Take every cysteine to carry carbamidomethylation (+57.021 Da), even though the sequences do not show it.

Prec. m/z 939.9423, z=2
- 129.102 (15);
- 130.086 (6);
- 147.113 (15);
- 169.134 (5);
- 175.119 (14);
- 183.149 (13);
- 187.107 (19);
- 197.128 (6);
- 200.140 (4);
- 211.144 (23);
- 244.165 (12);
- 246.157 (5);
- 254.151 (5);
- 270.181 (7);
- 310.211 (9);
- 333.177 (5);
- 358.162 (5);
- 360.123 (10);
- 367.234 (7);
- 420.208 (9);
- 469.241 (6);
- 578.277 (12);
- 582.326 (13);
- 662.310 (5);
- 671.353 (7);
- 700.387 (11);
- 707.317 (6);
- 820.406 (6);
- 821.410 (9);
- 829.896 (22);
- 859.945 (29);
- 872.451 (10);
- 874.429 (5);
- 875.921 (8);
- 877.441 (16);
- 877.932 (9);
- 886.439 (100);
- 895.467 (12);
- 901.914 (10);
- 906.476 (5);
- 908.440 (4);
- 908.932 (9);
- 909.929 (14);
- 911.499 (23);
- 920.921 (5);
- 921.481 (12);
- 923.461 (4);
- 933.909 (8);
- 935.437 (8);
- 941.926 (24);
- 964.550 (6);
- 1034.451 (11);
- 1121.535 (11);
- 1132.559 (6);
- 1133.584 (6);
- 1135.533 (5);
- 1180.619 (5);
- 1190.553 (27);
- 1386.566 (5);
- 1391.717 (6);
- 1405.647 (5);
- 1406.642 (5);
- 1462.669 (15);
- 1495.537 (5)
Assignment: unknown
Measured neutral mass: 1877.870 Da

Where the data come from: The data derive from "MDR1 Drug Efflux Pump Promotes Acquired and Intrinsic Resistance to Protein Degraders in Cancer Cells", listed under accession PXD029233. The sample originates from Homo sapiens. Digestion protease: trypsin. Ion dissociation was performed by HCD.